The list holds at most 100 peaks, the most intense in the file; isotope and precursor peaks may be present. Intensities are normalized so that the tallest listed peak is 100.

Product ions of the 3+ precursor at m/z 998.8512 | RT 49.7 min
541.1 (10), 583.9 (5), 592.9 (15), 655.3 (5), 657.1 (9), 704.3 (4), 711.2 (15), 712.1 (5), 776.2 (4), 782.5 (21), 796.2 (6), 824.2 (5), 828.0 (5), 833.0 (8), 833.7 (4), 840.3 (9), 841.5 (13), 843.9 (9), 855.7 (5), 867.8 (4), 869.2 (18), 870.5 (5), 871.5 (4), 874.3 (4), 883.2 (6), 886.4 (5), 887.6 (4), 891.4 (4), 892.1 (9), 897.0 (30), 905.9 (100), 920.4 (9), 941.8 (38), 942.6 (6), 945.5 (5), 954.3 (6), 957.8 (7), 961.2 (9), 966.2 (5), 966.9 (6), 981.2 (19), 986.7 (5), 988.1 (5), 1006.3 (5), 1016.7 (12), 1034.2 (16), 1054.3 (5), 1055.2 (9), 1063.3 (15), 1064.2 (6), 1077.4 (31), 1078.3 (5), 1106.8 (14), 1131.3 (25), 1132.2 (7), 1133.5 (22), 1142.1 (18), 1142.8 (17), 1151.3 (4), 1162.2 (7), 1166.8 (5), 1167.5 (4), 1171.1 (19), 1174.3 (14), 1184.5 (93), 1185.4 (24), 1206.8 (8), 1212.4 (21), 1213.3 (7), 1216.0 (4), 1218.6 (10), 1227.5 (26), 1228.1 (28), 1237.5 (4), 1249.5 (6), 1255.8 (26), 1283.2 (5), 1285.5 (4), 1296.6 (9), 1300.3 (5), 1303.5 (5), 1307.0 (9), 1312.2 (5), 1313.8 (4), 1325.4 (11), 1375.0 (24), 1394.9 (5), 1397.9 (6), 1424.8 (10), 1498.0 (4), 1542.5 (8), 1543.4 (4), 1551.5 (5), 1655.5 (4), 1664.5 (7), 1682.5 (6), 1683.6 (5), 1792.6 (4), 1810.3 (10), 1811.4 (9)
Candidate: ELSYSGFSVFHDEALQPAFSAGIPVVVK
Est. probability: 0.99
Mods: none
Cleavages seen: 11 of 27
Protein match: Aspartokinase (C8U37_105124, A0A2T5IN30)
Location: 248-275
Organism: Trichococcus patagoniensis
Order taken from the database: E1-L15, A18-F19, P24-V25
Fragment ions: 541.1 y5, 592.9 y12++, 711.2 y7, 712.1 y7 isotope, 782.5 y8, 869.2 y9, 905.9 b16++, 954.3 b17++, 981.2 b18-NH3++ or b18-H2O++, 1063.3 b19++, 1106.8 b20++, 1133.5 b21-H2O++, 1142.8 b21++, 1171.1 b22++, 1184.5 y12, 1185.4 y12 isotope, 1218.6 b23-H2O++, 1227.5 b23++, 1325.4 b25++, 1375.0 b26++, 1424.8 b27++, 1551.5 b14-H2O, 1682.5 b15, 1683.6 b15 isotope

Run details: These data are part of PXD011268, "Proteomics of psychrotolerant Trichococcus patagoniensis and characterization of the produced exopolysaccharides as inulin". Species sampled: Trichococcus patagoniensis. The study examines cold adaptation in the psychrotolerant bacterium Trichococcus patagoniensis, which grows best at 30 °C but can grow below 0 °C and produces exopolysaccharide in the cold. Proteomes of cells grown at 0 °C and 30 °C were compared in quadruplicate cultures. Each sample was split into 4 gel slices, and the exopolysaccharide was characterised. Cells lysed by French press; 40 µg protein run briefly on SDS gel, Coomassie stained, reduced and carbamidomethylated, cut into 4 slices, in-gel trypsin digestion; nanoLC–LTQ-Orbitrap XL MS/MS. Sample conditions: strain: DSM 18806T; material: cells; treatment: growth at 30 °C; extract: French press lysate, in-gel tryptic digest; fraction: gel slice b. The enzyme used for digestion was trypsin. Fragmentation | CID. Fragment masses are of low resolution, good to about 0.5 m/z.